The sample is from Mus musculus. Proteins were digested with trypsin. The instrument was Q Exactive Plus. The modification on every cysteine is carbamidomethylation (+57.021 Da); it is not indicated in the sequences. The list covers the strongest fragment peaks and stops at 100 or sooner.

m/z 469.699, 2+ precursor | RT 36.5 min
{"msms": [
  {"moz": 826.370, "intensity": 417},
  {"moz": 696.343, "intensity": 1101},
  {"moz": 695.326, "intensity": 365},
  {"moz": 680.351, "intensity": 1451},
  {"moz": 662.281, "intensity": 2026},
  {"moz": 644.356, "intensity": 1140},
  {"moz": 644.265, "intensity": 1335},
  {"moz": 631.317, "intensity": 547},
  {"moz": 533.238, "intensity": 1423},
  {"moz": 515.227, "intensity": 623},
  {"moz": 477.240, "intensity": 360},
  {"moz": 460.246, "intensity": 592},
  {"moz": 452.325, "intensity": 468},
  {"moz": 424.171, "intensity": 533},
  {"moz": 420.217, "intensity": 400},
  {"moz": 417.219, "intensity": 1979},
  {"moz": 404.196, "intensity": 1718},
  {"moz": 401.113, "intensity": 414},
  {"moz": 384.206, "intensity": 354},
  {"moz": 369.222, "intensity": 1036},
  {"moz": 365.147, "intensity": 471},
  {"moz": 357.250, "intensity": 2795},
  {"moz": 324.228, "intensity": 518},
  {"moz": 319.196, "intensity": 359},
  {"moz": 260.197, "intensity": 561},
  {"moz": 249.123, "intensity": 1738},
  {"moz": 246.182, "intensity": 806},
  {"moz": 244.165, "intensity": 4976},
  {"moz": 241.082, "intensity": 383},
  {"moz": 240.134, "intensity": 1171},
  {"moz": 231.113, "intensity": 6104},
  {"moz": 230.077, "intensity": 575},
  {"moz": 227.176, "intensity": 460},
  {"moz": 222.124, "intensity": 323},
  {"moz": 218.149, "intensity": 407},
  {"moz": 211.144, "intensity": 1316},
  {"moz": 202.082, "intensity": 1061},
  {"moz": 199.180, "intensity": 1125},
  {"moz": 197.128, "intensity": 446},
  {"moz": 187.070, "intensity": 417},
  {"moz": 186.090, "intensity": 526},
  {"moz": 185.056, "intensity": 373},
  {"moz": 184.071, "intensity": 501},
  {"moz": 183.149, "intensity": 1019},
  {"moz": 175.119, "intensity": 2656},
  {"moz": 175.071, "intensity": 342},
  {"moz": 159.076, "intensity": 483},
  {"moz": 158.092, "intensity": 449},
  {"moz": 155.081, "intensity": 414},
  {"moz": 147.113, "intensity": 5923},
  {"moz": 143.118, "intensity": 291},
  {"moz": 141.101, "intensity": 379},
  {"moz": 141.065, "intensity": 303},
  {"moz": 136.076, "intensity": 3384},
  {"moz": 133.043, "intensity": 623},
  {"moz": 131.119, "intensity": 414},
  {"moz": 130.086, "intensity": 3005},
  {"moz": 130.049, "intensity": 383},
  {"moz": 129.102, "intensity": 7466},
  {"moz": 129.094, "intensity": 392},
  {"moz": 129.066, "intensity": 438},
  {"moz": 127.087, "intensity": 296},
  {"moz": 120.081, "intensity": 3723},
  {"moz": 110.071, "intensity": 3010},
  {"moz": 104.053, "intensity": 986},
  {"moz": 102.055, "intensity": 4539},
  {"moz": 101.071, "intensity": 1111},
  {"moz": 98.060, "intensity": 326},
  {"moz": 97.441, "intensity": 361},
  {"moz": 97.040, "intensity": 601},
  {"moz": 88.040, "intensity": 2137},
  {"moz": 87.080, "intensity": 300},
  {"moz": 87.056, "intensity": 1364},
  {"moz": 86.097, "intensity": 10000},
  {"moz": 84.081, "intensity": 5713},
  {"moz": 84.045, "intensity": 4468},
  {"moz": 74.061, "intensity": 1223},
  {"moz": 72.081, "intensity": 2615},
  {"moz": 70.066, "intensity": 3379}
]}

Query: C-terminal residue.
K (lysine).

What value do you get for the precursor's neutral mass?
Applying (m/z − 1.00728) × 2 yields 937.383 Da.

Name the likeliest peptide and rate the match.
#1 EFEECPK (99%)

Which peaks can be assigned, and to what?
* 70.066 = imm. P
* 84.045 = imm. E-H2O
* 84.081 = imm. K-NH3
* 102.055 = a1
* 120.081 = imm. F
* 129.102 = y1-H2O
* 130.086 = y1-NH3
* 133.043 = imm. C(cam)
* 147.113 = y1
* 244.165 = y2
* 249.123 = a2
* 404.196 = y3
* 515.227 = y4-H2O
* 533.238 = y4
* 644.265 = y5-H2O
* 662.281 = y5